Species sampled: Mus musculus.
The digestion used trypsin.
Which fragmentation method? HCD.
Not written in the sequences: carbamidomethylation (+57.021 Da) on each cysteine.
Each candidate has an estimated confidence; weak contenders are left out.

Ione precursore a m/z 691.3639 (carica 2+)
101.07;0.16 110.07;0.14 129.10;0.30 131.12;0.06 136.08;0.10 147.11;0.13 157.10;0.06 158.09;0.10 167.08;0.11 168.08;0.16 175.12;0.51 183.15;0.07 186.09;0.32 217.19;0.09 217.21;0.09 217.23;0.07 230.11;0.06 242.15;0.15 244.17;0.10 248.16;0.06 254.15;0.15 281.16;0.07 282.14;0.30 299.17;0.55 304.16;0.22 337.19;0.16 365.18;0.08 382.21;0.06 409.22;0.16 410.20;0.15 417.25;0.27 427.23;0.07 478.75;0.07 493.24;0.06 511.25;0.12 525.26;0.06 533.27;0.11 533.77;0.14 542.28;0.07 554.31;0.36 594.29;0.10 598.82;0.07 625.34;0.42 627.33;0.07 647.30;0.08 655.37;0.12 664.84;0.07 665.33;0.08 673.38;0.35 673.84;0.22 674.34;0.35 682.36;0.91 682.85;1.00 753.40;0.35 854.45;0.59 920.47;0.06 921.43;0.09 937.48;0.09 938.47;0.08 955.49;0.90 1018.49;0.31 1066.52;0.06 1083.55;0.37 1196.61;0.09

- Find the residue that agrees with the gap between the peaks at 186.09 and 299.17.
  The difference is 113.08, which corresponds to leucine or isoleucine (L/I), residue mass 113.08.

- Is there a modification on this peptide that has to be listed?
  No modification to report.

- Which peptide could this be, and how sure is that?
  QGLQTTQAHLER
P(correct): 99%

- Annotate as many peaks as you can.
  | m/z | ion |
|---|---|
| 101.07 | a1 |
| 110.07 | imm. H |
| 158.09 | a2 |
| 168.08 | b2-H2O |
| 175.12 | y1 |
| 186.09 | b2 |
| 230.11 | QT internal |
| 242.15 | LQ internal |
| 281.16 | b3-H2O |
| 282.14 | b3-NH3 |
| 299.17 | b3 |
| 304.16 | y2 |
| 409.22 | b4-H2O |
| 410.20 | b4-NH3 |
| 417.25 | y3 |
| 427.23 | b4 |
| 511.25 | b5-NH3 |
| 533.27 | y9-H2O++ |
| 533.77 | y9-NH3++ |
| 542.28 | y9++ |
| 554.31 | y4 |
| 598.82 | y10++ |
| 625.34 | y5 |
| 627.33 | y11++ |
| 682.36 | parent-H2O++ |
| 682.85 | parent-NH3++ |
| 753.40 | y6 |
| 854.45 | y7 |
| 937.48 | y8-H2O |
| 938.47 | y8-NH3 |
| 955.49 | y8 |
| 1066.52 | y9-NH3 |
| 1083.55 | y9 |

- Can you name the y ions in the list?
  y1, y2, y3, y4, y5, y6, y7, y8, y9, y10 and y11.

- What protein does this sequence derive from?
  GTPase-activating protein and VPS9 domain-containing protein 1 (Gapvd1, Q6PAR5), residues 1202 to 1213.

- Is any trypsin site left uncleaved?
  The peptide contains none.